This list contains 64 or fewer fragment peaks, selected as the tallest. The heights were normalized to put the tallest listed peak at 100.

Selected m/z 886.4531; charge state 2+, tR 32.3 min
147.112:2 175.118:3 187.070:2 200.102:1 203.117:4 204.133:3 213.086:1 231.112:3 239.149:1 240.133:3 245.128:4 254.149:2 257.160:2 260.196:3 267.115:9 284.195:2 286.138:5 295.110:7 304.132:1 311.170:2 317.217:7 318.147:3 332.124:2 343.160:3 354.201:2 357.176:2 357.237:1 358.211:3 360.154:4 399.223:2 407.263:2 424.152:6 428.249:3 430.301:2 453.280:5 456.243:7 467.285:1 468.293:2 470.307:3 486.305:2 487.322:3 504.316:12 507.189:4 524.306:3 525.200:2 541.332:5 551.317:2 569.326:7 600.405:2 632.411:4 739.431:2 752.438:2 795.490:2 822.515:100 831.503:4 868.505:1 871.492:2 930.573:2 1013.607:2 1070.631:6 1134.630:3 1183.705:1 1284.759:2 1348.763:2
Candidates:
  M(ox)FETLGM(ox)VAQKPFIK 0.99
PTMs: oxidation on M1 and oxidation on M7
Theoretical neutral mass: 1770.9049 Da
Precursor mass error: -7.4 ppm
Share of listed intensity explained: 30%
Bond coverage: 11 of 14
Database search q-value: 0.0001
Taxon: Flavobacterium johnsoniae
Labelled peaks:
* 147.11 = y1
* 231.11 = b2-CH4SO
* 260.20 = y2
* 267.12 = a2
* 295.11 = b2
* 304.13 = internal GM(ox)V
* 318.15 = internal LGM(ox)
* 358.21 = internal PFI
* 360.15 = b3-CH4SO
* 407.26 = y3
* 424.15 = b3
* 486.31 = y4-H2O
* 504.32 = y4
* 507.19 = b4-H2O
* 525.20 = b4
* 632.41 = y5
* 831.50 = y7
* 930.57 = y8
* 1013.61 = y9-CH4SO
* 1070.63 = y10-CH4SO
* 1134.63 = y10
* 1284.76 = y12-CH4SO
* 1348.76 = y12

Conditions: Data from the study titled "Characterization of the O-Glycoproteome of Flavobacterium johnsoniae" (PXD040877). Sample from Flavobacterium johnsoniae UW101. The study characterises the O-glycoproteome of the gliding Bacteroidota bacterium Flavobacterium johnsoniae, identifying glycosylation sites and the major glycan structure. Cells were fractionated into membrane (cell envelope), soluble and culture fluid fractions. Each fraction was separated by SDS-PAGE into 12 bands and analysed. Sample conditions: strain: UW101; material: soluble fraction; extract: SDS-PAGE gel bands, trypsin digest. Cleavage enzyme: trypsin. Measured on Orbitrap Fusion Lumos.